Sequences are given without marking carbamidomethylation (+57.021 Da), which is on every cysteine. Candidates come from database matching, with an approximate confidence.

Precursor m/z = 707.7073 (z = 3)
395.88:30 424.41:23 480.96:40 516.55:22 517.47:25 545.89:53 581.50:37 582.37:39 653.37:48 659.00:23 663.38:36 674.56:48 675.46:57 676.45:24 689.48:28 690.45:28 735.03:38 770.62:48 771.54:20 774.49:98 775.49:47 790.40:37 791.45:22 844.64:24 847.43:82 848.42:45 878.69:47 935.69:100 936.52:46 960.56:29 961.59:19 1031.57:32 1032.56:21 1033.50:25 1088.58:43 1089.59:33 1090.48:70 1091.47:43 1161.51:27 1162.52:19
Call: R(+10)IPVQAVWAGWGHASENPK(+8)
Assignment confidence: 0.99
Mods: a heavy SILAC label on R1 and a heavy SILAC label on K19 | Elemental formula: C84[13C]12H143N23[15N]6O25 | Monoisotopic mass: 2120.1035 Da | Mass error: -1.6 ppm | Matched intensity: 87% | Cleavages seen: 11 of 18 | Order not fixed by the main ion series: R1-A6, S15-E16, P18-K19
Ions assigned: y_7²⁺ = 395.88; y_8²⁺ = 424.41; b_8²⁺ = 480.96; b_9²⁺ = 516.55; y_9²⁺ = 517.47; y_10²⁺ = 545.89; y_11²⁺ = 581.50; y_5 = 582.37; y_6 = 653.37; y_12²⁺ = 674.56; b_6 = 675.46; b_6 13C = 676.45; b_13²⁺ = 735.03; b_14²⁺ = 770.62; b_7 = 774.49; b_7 13C = 775.49; y_7 = 790.40; y_7 13C = 791.45; y_8 = 847.43; y_8 13C = 848.42; b_16²⁺ = 878.69; b_17²⁺ = 935.69; b_8 = 960.56; b_8 13C = 961.59; b_9 = 1031.57; b_9 13C = 1032.56; y_9 = 1033.50; b_10 = 1088.58; b_10 13C = 1089.59; y_10 = 1090.48; y_10 13C = 1091.47; y_11 = 1161.51; y_11 13C = 1162.52

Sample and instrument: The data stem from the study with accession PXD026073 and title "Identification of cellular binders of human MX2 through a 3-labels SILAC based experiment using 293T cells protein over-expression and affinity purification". This one is from Homo sapiens. Sample details: strain: 293T; material: cell lysate; extract: streptavidin affinity purification. Enzymatic digestion was performed using trypsin. Tandem mass spectra were obtained on LTQ Orbitrap Velos. Fragment m/z values are accurate only to about 0.5.